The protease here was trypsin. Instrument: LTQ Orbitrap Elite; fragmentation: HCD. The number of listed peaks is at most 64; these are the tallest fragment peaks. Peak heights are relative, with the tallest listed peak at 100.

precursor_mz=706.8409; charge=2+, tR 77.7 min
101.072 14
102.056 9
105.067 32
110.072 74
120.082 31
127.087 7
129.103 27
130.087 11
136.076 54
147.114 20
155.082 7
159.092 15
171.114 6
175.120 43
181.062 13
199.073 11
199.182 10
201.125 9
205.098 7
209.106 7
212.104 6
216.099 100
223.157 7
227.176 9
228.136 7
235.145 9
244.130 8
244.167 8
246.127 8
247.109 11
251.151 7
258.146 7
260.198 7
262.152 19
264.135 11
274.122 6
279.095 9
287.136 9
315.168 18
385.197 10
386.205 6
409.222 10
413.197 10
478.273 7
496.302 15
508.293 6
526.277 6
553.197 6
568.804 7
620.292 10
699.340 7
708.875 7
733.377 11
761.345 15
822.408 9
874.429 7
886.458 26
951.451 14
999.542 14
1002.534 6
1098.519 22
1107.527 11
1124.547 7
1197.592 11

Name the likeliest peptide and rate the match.
1) SQVFEDTQSMLK [99%]

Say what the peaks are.
| m/z | ion |
|---|---|
| 101.072 | imm(Q) |
| 102.056 | imm(E) |
| 120.082 | imm(F) |
| 129.103 | y_1-H2O |
| 130.087 | y_1-NH3 |
| 147.114 | y_1 |
| 199.073 | b_2-NH3 |
| 216.099 | b_2 |
| 260.198 | y_2 |
| 315.168 | b_3 |
| 478.273 | y_4 |
| 822.408 | y_7 |
| 951.451 | y_8 |
| 1098.519 | y_9 |
| 1197.592 | y_10 |

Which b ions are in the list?
b2 and b3.